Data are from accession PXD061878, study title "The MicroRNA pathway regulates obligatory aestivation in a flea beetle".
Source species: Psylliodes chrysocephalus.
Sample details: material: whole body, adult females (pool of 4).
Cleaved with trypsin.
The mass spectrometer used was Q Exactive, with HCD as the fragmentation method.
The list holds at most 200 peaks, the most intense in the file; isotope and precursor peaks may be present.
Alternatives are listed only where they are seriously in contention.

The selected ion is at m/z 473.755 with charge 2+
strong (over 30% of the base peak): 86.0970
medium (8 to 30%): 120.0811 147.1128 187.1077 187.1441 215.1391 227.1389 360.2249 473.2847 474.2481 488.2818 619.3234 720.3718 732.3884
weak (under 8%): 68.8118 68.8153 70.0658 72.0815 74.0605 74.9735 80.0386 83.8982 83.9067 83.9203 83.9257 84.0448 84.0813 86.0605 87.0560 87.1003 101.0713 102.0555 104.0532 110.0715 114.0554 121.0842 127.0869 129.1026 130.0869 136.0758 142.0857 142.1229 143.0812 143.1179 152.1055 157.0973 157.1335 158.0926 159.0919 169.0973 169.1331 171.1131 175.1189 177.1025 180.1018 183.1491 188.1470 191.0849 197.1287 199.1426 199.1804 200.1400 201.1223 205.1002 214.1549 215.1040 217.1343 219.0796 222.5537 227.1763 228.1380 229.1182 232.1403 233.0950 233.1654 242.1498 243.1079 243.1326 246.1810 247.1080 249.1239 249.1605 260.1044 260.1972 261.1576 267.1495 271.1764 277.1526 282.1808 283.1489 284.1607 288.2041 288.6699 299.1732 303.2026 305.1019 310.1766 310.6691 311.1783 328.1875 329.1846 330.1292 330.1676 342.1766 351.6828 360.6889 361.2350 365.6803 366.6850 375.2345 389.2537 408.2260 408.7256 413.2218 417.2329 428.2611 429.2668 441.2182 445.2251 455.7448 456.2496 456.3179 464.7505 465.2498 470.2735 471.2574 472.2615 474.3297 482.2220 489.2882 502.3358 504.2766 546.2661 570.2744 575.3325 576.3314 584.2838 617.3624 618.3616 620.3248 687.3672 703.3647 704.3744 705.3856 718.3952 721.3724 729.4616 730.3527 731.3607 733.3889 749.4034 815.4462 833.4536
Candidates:
* (ac)-ALTMQGGVK	confident
Modified residues: acetylation on the N-terminus
Intensity explained: 59%
Bond coverage: 8 of 8
Neutral mass: 945.495 Da
Fragment annotation: 72.0815: V immonium, 74.0605: T immonium, 84.0448: Q-NH3 immonium, 84.0813: K-NH3 immonium, 86.0605: a1, 86.0970: L/I immonium, 87.1003: L/I immonium iso1, 101.0713: Q immonium, 104.0532: M immonium, 114.0554: b1, 129.1026: y1-H2O, 130.0869: y1-NH3, 147.1128: y1, 157.0973: int GV, 187.1441: int LT-CO, 188.1470: int LT-CO iso1, 197.1287: int LT-H2O, 199.1426: a2, 205.1002: int TM-CO, 215.1391: int LT, 227.1389: b2, 233.0950: int TM, 243.1079: int QGG, 246.1810: y2, 260.1044: int MQ, 303.2026: y3, 310.1766: b3-H2O, 311.1783: b3-H2O iso1, 328.1875: b3, 342.1766: int QGGV, 351.6828: y7-H2O²⁺, 360.2249: y4, 360.6889: y7²⁺, 408.2260: y8-H2O²⁺, 408.7256: y8-H2O²⁺ iso1, 417.2329: y8²⁺, 441.2182: b4-H2O, 464.7505: parent-H2O²⁺, 465.2498: parent-H2O²⁺ iso1, 471.2574: y5-NH3, 472.2615: y5-NH3 iso1, 488.2818: y5, 489.2882: y5 iso1, 619.3234: y6, 620.3248: y6 iso1, 720.3718: y7, 721.3724: y7 iso1, 815.4462: y8-H2O, 833.4536: y8